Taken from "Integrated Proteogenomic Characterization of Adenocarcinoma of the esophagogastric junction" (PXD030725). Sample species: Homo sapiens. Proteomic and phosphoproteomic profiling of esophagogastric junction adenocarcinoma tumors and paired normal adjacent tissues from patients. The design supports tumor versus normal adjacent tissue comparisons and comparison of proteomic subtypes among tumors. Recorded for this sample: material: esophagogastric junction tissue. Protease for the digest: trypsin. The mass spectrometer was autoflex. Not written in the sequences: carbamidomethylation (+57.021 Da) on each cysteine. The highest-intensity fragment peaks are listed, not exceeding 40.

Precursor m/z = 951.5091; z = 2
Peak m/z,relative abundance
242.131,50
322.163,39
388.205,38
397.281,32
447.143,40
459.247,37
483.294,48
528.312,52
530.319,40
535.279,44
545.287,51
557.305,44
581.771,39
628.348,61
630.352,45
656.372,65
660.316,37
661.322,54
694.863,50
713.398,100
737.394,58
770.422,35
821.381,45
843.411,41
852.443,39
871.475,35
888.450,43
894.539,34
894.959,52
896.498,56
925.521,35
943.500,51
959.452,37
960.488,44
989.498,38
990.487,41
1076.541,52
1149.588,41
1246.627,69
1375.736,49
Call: VVVMVGAGISTPSGIPDFR
Conf.: fairly high
Competing matches: -
Calculated mass: 1901.0081 Da
Error: -2.3 ppm
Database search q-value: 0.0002
Protein: NAD-dependent protein deacetylase sirtuin-3, mitochondrial (SIRT3, Q9NTG7)
Position in protein: 140-158
Precursor neutral mass: 1901.004 Da
Order not fixed by the main ion series: V3-M4, G6-A7, P12-R19
Peak annotations: 888.450 is y8 | 989.498 is y9 | 1076.541 is y10 | 1246.627 is y12 | 737.394 is y15²⁺ | 852.443 is y17²⁺ | 528.312 is b5 | 656.372 is b7 | 713.398 is b8